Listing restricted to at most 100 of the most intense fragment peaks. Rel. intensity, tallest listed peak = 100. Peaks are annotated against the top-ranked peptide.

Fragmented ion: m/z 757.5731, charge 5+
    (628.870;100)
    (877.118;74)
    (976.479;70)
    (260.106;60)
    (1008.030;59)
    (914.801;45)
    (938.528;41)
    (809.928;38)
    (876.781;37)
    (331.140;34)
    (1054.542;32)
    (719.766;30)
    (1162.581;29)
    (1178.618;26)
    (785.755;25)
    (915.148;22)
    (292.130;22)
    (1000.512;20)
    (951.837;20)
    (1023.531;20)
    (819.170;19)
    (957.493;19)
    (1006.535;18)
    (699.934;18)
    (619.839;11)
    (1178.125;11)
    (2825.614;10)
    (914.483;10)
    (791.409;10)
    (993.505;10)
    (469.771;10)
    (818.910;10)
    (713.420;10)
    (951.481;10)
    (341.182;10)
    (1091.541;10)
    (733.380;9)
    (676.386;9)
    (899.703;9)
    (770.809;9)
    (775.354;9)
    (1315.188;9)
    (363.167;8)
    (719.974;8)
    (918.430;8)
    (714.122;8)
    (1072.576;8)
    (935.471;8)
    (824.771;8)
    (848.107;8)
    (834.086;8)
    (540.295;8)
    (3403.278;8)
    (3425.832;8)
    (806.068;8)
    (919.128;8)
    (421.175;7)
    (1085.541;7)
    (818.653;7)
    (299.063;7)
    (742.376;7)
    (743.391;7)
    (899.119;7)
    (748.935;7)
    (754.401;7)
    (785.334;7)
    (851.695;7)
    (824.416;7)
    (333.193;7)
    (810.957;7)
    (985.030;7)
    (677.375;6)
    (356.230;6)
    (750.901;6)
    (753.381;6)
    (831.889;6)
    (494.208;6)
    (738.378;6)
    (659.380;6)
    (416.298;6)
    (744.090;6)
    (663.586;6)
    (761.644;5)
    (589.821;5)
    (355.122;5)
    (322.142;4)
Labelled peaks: [(416.30, "y3"), (676.39, "y5"), (791.41, "y6"), (993.51, "y8"), (809.93, "y14^2"), (540.30, "y14^3"), (1008.03, "y18^2"), (1178.13, "y21^2"), (785.76, "y21^3"), (876.78, "y24^3"), (914.48, "y25^3"), (1054.54, "y28^3"), (260.11, "b2"), (331.14, "b3"), (494.21, "b4"), (785.33, "b6"), (976.48, "y8-NH3"), (341.18, "PDK internal"), (363.17, "QAY internal"), (421.18, "QYE internal"), (877.12, "y24^3 isotope"), (1178.62, "y21^2 isotope")]
Hits:
- MQAYQYEQISADPDKPLADGIRALDTTDMERLK at M+1 - 80%
- MQAYQYEQ(+0.98)ISADPDKPLADGIRALDTTDMERLK - 10%
Deamidation and a 13C precursor both add about 1 Da.
Source protein: Transcription elongation factor SPT6 (SUPT6H, Q7KZ85)

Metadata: The sample was taken from Homo sapiens. Experimental condition: strain: U2OS; treatment: hydroxyurea; time: 2 h; extract: His10-SUMO-2 conjugate purification (denaturing). Proteolysis: trypsin. The spectra were recorded with HCD fragmentation.